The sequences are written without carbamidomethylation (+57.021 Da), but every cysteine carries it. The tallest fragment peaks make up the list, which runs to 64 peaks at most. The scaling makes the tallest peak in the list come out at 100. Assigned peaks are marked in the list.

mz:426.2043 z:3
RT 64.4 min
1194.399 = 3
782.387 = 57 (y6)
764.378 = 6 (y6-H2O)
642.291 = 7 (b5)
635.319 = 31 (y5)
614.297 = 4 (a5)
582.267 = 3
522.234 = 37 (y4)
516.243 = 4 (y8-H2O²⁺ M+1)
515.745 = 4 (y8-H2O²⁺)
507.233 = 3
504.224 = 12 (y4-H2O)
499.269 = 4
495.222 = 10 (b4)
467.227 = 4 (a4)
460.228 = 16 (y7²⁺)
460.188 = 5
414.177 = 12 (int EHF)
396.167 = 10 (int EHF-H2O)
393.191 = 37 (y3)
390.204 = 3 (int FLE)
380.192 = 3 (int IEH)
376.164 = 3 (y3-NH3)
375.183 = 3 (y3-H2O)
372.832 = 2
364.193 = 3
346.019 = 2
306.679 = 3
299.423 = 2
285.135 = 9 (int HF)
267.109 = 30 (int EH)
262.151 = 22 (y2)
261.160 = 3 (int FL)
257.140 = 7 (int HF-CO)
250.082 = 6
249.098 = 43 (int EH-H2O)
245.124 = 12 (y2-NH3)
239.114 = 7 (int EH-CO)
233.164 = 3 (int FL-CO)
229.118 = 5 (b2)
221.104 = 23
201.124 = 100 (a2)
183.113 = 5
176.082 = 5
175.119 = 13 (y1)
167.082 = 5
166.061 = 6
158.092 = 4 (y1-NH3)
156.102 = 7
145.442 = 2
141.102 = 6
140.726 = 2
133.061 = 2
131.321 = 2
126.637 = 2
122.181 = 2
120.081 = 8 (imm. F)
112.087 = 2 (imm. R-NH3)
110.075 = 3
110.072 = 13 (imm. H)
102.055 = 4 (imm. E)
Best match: DIEHFLEMSR (0.99)
Modifications: none; Chemical formula: C55H85N15O18S; Theoretical neutral mass: 1275.5918 Da; Error: -0.5 ppm; Intensity explained: 84%; Bonds covered: 8 of 9; Organism: Homo sapiens; Precursor neutral mass: 1275.591 Da; Residues the ladder does not order: D1-I2

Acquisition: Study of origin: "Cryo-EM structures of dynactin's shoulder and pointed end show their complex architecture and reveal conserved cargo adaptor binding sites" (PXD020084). The sample derives from Homo sapiens. Conditions of this sample: run type: fraction series; material: purified dynactin complex from brain; treatment: BS3 crosslinking; dose: 1.5 mM BS3; time: 2 hours crosslinking at 4 °C; extract: strong cation exchange crosslink enrichment; fraction: SCX fractions 16-17. The proteins underwent trypsin digestion. Instrument: Orbitrap Fusion Lumos.